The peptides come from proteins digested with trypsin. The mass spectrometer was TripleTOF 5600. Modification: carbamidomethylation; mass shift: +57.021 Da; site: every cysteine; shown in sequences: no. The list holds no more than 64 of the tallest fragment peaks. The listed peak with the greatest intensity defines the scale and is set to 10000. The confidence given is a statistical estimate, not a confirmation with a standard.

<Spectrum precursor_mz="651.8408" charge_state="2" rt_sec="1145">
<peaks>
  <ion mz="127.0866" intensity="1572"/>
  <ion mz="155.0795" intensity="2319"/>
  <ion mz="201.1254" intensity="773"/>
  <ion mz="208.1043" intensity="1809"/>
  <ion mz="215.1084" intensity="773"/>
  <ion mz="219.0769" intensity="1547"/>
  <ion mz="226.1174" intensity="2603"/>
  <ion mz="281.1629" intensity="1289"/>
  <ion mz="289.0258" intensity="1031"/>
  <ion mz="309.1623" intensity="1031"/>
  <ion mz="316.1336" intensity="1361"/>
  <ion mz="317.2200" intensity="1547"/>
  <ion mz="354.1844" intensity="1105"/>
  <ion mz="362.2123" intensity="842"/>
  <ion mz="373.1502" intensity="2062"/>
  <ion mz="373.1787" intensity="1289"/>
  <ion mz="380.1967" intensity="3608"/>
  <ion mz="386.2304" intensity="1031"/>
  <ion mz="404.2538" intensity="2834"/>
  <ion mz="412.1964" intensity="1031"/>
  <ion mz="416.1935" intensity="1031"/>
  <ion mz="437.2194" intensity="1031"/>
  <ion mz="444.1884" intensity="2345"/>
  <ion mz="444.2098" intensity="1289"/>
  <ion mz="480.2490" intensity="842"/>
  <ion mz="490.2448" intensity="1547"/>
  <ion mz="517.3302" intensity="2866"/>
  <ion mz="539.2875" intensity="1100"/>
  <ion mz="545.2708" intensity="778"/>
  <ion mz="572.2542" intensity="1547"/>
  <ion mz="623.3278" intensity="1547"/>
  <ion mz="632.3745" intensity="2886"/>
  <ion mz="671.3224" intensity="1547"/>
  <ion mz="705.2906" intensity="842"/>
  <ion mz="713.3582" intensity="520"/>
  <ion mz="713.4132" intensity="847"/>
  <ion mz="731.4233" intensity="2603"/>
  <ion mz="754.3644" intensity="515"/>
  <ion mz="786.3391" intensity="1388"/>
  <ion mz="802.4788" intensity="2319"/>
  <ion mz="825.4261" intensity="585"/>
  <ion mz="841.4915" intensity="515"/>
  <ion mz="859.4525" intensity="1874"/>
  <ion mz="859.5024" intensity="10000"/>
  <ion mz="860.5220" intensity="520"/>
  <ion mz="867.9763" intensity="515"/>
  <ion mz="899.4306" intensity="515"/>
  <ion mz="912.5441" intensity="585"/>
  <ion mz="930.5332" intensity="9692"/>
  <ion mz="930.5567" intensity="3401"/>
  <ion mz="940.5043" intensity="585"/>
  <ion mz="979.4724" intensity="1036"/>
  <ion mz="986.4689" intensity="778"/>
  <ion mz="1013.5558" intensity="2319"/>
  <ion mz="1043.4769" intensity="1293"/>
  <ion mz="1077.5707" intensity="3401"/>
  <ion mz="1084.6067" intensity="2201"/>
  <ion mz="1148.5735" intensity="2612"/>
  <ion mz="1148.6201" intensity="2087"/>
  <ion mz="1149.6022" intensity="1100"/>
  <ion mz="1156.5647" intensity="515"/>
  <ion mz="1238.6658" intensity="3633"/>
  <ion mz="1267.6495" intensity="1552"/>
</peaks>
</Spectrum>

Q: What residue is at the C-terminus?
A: K (lysine).

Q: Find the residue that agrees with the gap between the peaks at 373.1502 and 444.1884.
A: Gap 71.0382: alanine (A), residue mass 71.0371.

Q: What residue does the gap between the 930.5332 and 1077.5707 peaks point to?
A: Difference 147.0375, in line with methionine (M) with oxidation (residue mass 147.0354).

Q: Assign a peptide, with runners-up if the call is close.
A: GPAM(ox)AGAVDLSGIK (0.99)

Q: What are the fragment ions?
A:
- 317.2200: y3 +GIK
- 404.2538: y4 +S
- 517.3302: y5 +L
- 731.4233: y7 +VD
- 802.4788: y8 +A
- 859.5024: y9 +G
- 930.5332: y10 +A
- 1077.5707: y11 +M(ox)
- 539.2875: y11^2+
- 1148.6201: y12 +A
- 623.3278: y13^2+ +P
- 155.0795: b2 +GP
- 226.1174: b3 +A
- 373.1502: b4 +M(ox)
- 444.1884: b5 +A
- 572.2542: b7 +GA
- 671.3224: b8 +V
- 786.3391: b9 +D
- 899.4306: b10 +L
- 986.4689: b11 +S
- 1043.4769: b12 +G
- 1156.5647: b13 +I
- 713.4132: y7-18
- 841.4915: y9-18
- 1084.6067: y12-64
- 208.1043: b3-18
- 380.1967: b5-64
- 437.2194: b6-64
- 127.0866: a2
- 201.1254: int(LS)
- 316.1336: int(PAM(ox))